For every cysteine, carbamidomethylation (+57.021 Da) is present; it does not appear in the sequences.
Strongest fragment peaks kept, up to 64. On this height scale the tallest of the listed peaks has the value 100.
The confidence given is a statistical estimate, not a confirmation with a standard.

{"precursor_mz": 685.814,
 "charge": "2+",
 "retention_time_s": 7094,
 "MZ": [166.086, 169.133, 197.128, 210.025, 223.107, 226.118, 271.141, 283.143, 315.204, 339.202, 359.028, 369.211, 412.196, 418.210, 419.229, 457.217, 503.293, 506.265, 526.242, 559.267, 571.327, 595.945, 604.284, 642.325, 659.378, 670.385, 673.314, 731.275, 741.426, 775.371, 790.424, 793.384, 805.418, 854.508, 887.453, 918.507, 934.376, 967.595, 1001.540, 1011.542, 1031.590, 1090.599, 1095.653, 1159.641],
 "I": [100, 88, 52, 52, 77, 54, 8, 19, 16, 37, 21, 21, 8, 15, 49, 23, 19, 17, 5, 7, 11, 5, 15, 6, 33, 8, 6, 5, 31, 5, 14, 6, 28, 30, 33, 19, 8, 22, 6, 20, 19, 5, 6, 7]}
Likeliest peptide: WAAGAFCTSPVGF, probability 99%
PTMs: only the fixed ones
Intensity explained: 29%
Backbone bonds with an ion: 6 of 12
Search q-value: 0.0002
Stretches of unproven order: W1-A5, C7-T8, P10-V11
Peak identities: 166.086 y1; 223.107 y2; 419.229 y4; 457.217 b5; 506.265 y5; 604.284 b6; 934.376 b9-H2O; 271.141 int AAGA

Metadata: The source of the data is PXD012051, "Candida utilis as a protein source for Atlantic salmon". Source organism: Salmo salar. Sample details: material: blood plasma. Protein digestion was performed with trypsin. Measured on Q Exactive.